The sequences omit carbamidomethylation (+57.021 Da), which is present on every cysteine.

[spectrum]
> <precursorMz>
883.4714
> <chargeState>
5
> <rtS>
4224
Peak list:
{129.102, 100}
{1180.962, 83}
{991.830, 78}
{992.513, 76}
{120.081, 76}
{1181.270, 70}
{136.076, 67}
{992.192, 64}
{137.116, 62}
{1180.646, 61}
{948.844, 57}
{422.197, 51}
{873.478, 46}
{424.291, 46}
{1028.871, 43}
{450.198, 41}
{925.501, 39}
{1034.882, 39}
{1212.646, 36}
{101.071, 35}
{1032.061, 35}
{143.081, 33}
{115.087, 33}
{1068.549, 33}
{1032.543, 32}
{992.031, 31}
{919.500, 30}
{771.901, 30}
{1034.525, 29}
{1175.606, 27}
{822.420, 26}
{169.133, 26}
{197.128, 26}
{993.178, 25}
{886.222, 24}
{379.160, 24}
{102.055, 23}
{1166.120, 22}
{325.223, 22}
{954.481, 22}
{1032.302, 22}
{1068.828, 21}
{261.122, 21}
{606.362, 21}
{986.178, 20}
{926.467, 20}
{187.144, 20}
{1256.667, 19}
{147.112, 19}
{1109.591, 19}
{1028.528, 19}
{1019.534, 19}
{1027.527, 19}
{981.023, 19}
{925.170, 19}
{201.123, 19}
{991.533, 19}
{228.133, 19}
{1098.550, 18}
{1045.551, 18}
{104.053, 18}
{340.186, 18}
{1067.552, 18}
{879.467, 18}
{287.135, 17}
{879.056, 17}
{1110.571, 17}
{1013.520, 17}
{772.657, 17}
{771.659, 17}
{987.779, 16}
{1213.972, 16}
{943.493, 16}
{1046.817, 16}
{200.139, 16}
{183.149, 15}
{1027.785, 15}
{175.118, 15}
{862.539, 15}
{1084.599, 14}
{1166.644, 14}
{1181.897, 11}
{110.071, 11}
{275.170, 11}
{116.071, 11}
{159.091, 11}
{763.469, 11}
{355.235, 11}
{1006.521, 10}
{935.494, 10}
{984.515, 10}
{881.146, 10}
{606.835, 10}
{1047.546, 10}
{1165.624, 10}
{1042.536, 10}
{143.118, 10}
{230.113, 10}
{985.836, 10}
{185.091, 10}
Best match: AASGYPVKVPLEVQEADEAKLQQ[+0.9840]TEAELRKVDEAIALFQK - tentative; else AASGYPVKVPLEVQEADEAKLQQTEAELRKVDEAIALFQK isolated at M+1 - speculative; else AASGYPVKVPLEVQEADEAKLQ[+0.9840]QTEAELRKVDEAIALFQK - speculative
From protein: Valine--tRNA ligase (VARS1, P26640); Location: 1223-1262; Observed mass: 4412.321 Da
Ion assignments (best match):
101.07  immonium Q
102.06  immonium E
115.09  a2
120.08  immonium F
129.10  y1-H2O
136.08  immonium Y
143.08  b2
147.11  y1
230.11  b3
275.17  y2
287.14  b4
325.22  int(PVK)
340.19  int(PLE)
379.16  int(ASGY)
424.29  int(PVKV)
450.20  b5
606.36  y5
606.84  b12++
873.48  b9
925.50  y24+++
981.02  y17++
992.19  y26+++
1034.88  y27+++
1045.55  y18++
1109.59  y19++
1165.62  b32+++
1166.12  y20++
1180.96  y31+++
1212.65  b12
1213.97  y32+++
1256.67  y33+++

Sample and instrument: Organism(s): Homo sapiens. Sample details: material: cell lysate; method: SILAC, Q Exactive; silac pair: MCF-10A vs MCF-7. The protein sample was treated with trypsin for digestion. The spectra were recorded with HCD fragmentation.